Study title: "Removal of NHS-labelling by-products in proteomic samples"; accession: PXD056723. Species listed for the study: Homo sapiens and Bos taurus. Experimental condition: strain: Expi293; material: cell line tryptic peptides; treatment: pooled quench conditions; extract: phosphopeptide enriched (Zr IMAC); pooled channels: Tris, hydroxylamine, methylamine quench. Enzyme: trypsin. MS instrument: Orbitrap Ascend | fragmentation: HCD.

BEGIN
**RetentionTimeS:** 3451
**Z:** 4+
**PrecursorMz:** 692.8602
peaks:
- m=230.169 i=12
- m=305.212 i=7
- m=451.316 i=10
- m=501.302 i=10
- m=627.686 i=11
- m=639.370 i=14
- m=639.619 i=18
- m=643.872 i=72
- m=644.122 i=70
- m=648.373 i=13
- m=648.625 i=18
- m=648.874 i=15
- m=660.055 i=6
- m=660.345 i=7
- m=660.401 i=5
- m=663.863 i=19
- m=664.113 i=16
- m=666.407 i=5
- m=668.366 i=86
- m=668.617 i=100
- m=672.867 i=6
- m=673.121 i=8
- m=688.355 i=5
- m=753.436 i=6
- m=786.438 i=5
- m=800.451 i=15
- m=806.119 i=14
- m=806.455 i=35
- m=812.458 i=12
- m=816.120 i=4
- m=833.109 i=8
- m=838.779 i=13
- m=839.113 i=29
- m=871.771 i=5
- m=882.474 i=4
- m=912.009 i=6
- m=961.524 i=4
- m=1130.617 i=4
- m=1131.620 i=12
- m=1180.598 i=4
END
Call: (+304.21)-LS(+79.97)SLRASTSK(+304.21)S(+79.97)ESSQK(+304.21) (10%) / (+304.21)-LSS(+79.97)LRASTSK(+304.21)S(+79.97)ESSQK(+304.21) (10%) / (+304.21)-LSSLRAS(+79.97)TSK(+304.21)S(+79.97)ESSQK(+304.21) (10%) / (+304.21)-LS(+79.97)SLRASTS(+79.97)K(+304.21)SESSQK(+304.21) (10%) / something unlisted (60%)
Measured neutral mass: 2767.412 Da
Peak annotations (best match):
intact tag	305.212
y1	451.316
b7-H3PO4 2+	501.302
y3	666.407
p-H3PO4 4+	668.366
p-H3PO4 4+ M+1	668.617
p-H2O 4+	688.355
y4	753.436
y9-H3PO4 2+	786.438
y5	882.474